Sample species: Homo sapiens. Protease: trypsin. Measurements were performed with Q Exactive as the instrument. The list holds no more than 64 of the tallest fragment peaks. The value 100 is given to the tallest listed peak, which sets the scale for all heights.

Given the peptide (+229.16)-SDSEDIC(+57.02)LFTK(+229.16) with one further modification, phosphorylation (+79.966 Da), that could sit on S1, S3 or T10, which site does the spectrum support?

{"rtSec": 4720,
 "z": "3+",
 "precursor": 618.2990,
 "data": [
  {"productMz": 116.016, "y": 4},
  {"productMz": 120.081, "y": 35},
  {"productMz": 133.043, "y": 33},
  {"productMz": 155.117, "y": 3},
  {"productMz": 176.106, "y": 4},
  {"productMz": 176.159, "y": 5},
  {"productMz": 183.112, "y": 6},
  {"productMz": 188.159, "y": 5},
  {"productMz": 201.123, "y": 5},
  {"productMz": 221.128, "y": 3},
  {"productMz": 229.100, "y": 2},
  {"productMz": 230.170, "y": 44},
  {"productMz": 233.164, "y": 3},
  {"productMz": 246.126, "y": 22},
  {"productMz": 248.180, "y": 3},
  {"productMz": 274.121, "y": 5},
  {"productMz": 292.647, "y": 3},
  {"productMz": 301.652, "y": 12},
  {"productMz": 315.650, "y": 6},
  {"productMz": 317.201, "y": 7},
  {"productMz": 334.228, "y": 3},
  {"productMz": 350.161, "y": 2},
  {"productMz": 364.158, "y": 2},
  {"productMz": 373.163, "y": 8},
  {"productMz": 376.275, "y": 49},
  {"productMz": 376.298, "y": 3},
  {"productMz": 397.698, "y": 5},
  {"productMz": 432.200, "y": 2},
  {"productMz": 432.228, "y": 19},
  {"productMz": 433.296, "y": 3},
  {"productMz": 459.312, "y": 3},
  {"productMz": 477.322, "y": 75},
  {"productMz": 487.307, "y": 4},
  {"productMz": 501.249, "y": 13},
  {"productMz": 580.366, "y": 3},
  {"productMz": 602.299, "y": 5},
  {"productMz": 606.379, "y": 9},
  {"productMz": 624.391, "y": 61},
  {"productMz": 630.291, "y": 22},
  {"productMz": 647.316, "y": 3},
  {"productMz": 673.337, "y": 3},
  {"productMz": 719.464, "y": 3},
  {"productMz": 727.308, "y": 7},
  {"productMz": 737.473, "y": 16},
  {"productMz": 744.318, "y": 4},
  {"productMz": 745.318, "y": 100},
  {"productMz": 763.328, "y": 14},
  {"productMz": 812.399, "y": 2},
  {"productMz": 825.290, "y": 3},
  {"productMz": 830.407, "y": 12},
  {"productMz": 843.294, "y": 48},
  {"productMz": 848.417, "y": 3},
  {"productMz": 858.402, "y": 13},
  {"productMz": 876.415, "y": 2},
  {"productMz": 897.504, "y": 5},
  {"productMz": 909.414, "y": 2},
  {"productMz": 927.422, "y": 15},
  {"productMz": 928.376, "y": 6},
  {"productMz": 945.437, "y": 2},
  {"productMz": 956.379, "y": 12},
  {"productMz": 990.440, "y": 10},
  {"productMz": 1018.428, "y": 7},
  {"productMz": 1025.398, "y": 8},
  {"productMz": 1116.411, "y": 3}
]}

The position is S3, as in (+229.16)-SDS(+79.97)EDIC(+57.02)LFTK(+229.16). The site that agrees with b1 at 317.201 and b2 at 432.228 is S3 and not S1. Fits S3, not T10: y2 at 477.322, y3 at 624.391 and b5 at 843.294.

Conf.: 99%
Ion assignments:
ion	m/z
y1	376.275
y2	477.322
y3	624.391
y4	737.473
y5	897.504
b1	317.201
b2	432.228
b5	843.294
b6	956.379
b7	1116.411
y2-H2O	459.312
y3-H2O	606.379
y4-H2O	719.464
b3-H3PO4	501.249
b4-H3PO4	630.291
b5-H3PO4	745.318
b5-H2O	825.290
b6-H3PO4	858.402
b7-H3PO4	1018.428
int IC(+57.02)-CO	246.126
int IC(+57.02)	274.121
imm(F)	120.081
imm(C(cam))	133.043
cleaved tag	230.170